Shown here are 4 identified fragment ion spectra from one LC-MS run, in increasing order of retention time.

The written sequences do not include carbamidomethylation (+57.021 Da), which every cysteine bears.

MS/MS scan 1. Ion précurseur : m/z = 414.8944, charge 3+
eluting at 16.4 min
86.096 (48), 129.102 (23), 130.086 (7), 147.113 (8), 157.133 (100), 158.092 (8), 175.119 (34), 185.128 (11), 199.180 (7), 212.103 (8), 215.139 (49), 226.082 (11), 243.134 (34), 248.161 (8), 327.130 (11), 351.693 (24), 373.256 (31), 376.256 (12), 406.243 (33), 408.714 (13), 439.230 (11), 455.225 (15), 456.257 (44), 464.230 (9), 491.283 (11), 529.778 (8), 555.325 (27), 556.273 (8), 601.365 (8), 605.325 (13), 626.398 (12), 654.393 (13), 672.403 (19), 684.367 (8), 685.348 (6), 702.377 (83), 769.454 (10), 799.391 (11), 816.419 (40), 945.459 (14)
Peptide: AILENPNDKTK, high, 99%
PTMs: none; Intensity explained: 69%; Protein match: cytochrome-b5 reductase (KIW84_032865, A0A9D4XYP2); Protein positions: 171-181; Taxon: Pisum sativum; Neutral mass: 1241.661 Da; Residues the ladder does not order: A1-I2
Assignments: 147.113 y1; 248.161 y2; 376.256 y3; 491.283 y4; 605.325 y5; 702.377 y6; 351.693 y6++; 816.419 y7; 408.714 y7++; 945.459 y8; 529.778 y9++; 185.128 b2; 129.102 y1-H2O; 130.086 y1-NH3; 684.367 y6-H2O; 685.348 y6-NH3; 799.391 y7-NH3; 464.230 y8-H2O++; 157.133 a2; 212.103 NP internal; 215.139 LE-CO internal; 243.134 LE internal; 327.130 PND internal; 455.225 PNDK internal; 556.273 PNDKT internal; 86.096 immonium L/I
Likely also present: RALDVVR (2+, m/z 414.76): 175.119 y1; 373.256 y3; 456.257 b4; 555.325 b5; 601.365 y5; 654.393 b6; 672.403 y6

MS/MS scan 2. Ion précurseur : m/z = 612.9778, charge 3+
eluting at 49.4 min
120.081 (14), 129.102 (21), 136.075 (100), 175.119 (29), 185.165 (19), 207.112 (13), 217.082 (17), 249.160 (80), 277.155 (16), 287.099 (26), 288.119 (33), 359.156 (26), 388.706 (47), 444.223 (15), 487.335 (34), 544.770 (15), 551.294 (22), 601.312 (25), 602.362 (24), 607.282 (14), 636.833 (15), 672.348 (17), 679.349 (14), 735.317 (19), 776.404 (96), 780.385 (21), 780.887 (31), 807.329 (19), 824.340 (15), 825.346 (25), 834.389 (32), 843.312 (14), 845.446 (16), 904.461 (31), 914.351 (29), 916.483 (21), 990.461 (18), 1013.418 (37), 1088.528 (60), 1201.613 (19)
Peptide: EYKVEANVGAPQVNYR, fairly high, 90%
PTMs: none; Intensity explained: 35%; Neutral mass: 1835.912 Da; Residues the ladder does not order: E1-N7, G9-A10, V13-Y15
Assignments: 175.119 y1; 551.294 y4; 679.349 y5; 776.404 y6; 388.706 y6++; 904.461 y8; 834.389 b7; 444.223 y8-NH3++; 845.446 y15-H2O++; 136.075 immonium Y
Likely also present: YLSEAALGDANEDAIKR (3+, m/z 612.64): 277.155 b2; 487.335 y4; 602.362 y5; 916.483 y8; 1088.528 y10; 1201.613 y11

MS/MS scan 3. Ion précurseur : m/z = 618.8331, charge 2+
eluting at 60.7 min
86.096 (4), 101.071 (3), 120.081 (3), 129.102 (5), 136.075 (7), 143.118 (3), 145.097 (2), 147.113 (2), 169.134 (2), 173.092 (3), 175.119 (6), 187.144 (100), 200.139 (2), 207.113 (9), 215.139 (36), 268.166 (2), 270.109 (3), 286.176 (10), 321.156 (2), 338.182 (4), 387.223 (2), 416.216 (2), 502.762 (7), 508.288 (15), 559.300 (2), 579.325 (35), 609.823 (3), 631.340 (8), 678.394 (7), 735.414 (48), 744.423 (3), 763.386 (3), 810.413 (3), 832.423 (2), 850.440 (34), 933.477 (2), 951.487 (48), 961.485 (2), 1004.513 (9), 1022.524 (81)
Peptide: TLATDGVAGLYR, high, 99%
PTMs: none; Intensity explained: 90%; Protein match: ADP/ATP translocase (KIW84_055775, A0A9D5AIV8); Protein positions: 238-249; Taxon: Pisum sativum; Neutral mass: 1235.652 Da; Residues the ladder does not order: T1-L2, G9-L10
Assignments: 175.119 y1; 338.182 y2; 508.288 y4; 579.325 y5; 678.394 y6; 735.414 y7; 850.440 y8; 951.487 y9; 1022.524 y10; 215.139 b2; 286.176 b3; 387.223 b4; 321.156 y2-NH3; 933.477 y9-H2O; 1004.513 y10-H2O; 502.762 y10-H2O++; 559.300 y11-H2O++; 268.166 b3-H2O; 187.144 a2; 609.823 prec-H2O++; 145.097 AT-CO internal; 173.092 AT internal; 86.096 immonium L/I; 136.075 immonium Y

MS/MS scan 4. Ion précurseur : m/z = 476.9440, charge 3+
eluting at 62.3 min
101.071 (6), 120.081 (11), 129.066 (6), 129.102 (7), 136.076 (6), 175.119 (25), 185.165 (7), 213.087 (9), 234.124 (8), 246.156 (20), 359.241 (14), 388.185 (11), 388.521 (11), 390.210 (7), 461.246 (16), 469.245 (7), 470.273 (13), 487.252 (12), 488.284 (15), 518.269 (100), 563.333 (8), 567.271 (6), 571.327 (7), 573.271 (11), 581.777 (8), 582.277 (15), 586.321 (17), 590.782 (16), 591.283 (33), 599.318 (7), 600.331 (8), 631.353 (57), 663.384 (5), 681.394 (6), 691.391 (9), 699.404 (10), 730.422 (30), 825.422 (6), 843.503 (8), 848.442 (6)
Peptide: VSTAQVLVIGATNR, high, 99%
PTMs: none; Intensity explained: 55%; Protein match: Inactive ATP-dependent zinc metalloprotease FTSHI 4 (KIW84_051984, A0A9D4WMH4); Protein positions: 439-452; Taxon: Pisum sativum; Neutral mass: 1427.810 Da; Residues the ladder does not order: V1-Q5, T12-N13
Assignments: 175.119 y1; 390.210 y3; 461.246 y4; 518.269 y5; 631.353 y6; 730.422 y7; 843.503 y8; 487.252 b5; 586.321 b6; 699.404 b7; 469.245 b5-H2O; 681.394 b7-H2O; 129.066 GA internal; 388.185 STAQ internal; 101.071 immonium Q

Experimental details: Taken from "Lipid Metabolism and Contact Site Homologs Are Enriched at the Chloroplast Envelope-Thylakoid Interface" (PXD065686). The sample material stems from Lathyrus oleraceus. The study asks how lipids move from the chloroplast envelope to the thylakoid membrane, testing for direct membrane contacts. Pea chloroplast membranes were split into inner envelope and thylakoid fractions and then separated on continuous sucrose gradients. Serial gradient fractions were profiled by proteomics to find proteins enriched in an intermediate-density membrane population. Sample details: material: chloroplast membrane fraction; extract: sucrose gradient membrane fraction, in-gel tryptic digest. Cleaved with trypsin. The peptides were measured on Orbitrap Eclipse.